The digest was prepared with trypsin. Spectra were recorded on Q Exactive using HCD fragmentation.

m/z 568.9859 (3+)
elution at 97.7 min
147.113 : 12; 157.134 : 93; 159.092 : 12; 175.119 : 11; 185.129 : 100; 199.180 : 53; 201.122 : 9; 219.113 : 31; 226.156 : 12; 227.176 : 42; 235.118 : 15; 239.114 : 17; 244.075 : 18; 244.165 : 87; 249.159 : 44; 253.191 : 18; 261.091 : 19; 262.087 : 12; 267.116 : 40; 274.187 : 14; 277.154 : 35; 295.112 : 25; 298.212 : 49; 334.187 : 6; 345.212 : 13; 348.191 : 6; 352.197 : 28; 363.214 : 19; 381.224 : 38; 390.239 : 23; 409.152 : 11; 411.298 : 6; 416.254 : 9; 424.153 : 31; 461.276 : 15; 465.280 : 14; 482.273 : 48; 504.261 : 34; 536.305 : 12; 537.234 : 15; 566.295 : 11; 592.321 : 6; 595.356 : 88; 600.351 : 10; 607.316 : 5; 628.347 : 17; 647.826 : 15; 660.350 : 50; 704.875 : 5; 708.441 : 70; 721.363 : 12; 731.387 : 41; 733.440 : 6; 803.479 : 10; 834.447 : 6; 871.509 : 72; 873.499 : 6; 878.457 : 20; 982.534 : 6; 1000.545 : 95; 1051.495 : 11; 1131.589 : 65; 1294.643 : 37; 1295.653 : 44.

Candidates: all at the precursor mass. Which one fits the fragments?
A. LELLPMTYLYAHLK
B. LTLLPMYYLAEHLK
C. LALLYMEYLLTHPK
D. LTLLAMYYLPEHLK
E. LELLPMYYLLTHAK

C

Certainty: near certain
Explained peaks: 147.113 y(1)+ | 157.134 a(2)+ | 185.129 b(2)+ | 199.180 internal LL-CO | 226.156 y(2)-H2O+ | 227.176 internal LL | 235.118 internal HP | 239.114 internal TH | 244.165 y(2)+ | 249.159 internal LY-CO | 261.091 internal ME | 267.116 internal YM-CO | 277.154 internal LY | 295.112 internal YM | 298.212 b(3)+ | 334.187 internal LTH-H2O | 352.197 internal LTH | 363.214 y(3)-H2O+ | 381.224 y(3)+ | 390.239 internal LLY | 411.298 b(4)+ | 424.153 internal YME | 461.276 internal ALLY | 465.280 internal LLTH | 482.273 y(4)+ | 537.234 internal LYME | 566.295 y(9)++ | 595.356 y(5)+ | 647.826 y(10)++ | 708.441 y(6)+ | 731.387 b(12)++ | 834.447 b(7)+ | 871.509 y(7)+ | 982.534 y(8)-H2O+ | 1000.545 y(8)+ | 1131.589 y(9)+ | 1294.643 y(10)+ | 1295.653 y(10)+ 13C